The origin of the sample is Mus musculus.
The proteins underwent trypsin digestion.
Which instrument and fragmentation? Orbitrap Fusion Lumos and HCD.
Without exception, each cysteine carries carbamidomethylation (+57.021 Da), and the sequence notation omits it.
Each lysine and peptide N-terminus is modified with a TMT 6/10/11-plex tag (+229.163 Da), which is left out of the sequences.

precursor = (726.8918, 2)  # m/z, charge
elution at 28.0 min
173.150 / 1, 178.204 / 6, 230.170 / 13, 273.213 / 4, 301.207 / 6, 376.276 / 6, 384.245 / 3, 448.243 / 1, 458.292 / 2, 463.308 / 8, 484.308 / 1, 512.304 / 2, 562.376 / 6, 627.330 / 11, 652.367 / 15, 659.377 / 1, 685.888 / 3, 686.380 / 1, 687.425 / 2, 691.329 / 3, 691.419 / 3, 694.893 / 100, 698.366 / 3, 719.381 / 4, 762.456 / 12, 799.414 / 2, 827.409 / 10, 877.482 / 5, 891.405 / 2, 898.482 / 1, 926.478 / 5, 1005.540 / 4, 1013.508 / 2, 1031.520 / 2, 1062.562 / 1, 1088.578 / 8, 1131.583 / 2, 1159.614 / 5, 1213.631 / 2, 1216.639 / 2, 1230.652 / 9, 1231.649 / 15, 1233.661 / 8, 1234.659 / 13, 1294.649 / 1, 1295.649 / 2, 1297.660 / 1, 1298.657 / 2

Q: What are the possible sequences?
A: AM[+15.9949]QDAEVSK [99%]

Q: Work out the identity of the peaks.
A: 230.170 = intact tag, 273.213 = a_1+, 301.207 = b_1+, 376.276 = y_1+, 384.245 = b_2-CH4SO+, 448.243 = b_2+, 463.308 = y_2+, 512.304 = b_3-CH4SO+, 562.376 = y_3+, 627.330 = b_4-CH4SO+, 691.329 = b_4+, 691.419 = y_4+, 694.893 = precursor-CH4SO++, 698.366 = b_5-CH4SO+, 762.456 = y_5+, 827.409 = b_6-CH4SO+, 877.482 = y_6+, 891.405 = b_6+, 926.478 = b_7-CH4SO+, 1005.540 = y_7+, 1013.508 = b_8-CH4SO+, 1088.578 = y_8-CH4SO+

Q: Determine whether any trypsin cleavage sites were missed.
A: No, none.